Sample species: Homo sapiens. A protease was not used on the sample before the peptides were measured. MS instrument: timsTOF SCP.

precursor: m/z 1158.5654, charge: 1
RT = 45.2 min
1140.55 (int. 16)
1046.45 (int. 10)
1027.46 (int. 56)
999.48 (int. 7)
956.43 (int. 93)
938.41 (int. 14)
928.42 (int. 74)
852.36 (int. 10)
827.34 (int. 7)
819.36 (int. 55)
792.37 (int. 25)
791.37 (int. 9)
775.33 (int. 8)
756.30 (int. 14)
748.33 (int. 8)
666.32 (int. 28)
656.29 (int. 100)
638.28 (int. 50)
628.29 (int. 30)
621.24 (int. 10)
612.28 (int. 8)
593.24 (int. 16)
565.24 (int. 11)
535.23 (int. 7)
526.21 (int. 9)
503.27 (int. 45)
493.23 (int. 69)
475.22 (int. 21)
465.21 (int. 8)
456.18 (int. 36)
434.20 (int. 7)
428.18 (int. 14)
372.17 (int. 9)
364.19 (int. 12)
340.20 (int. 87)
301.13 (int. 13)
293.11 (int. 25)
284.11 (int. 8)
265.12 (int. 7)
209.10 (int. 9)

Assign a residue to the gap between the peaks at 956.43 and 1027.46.
That is a gap of 71.03, so it matches alanine (A) (residue mass 71.04).

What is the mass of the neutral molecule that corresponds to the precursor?
1157.558 Da, obtained as 1 × (m/z − 1.00728).

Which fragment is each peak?
- int. HA, 209.10
- int. YE-28, 265.12
- int. YE, 293.11
- int. YH, 301.13
- y(3), 340.20
- b(3), 364.19
- int. YHA, 372.17
- int. YEY, 456.18
- b(4)-18, 475.22
- b(4), 493.23
- y(4), 503.27
- int. YYHA, 535.23
- int. EYYH, 593.24
- a(5), 628.29
- b(5)-18, 638.28
- b(5), 656.29
- y(5), 666.32
- a(6), 791.37
- b(6), 819.36
- a(7), 928.42
- b(7)-18, 938.41
- b(7), 956.43
- b(8), 1027.46
- prec-18, 1140.55

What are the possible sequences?
SIYEYYHAL
Confidence: 99%
Could also be: none

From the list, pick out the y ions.
y3, y4 and y5.

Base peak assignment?
m/z 656.29 is b(5): the first 5 residues (SIYEY), charge 1+.

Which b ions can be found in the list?
b3, b4, b5, b6, b7 and b8.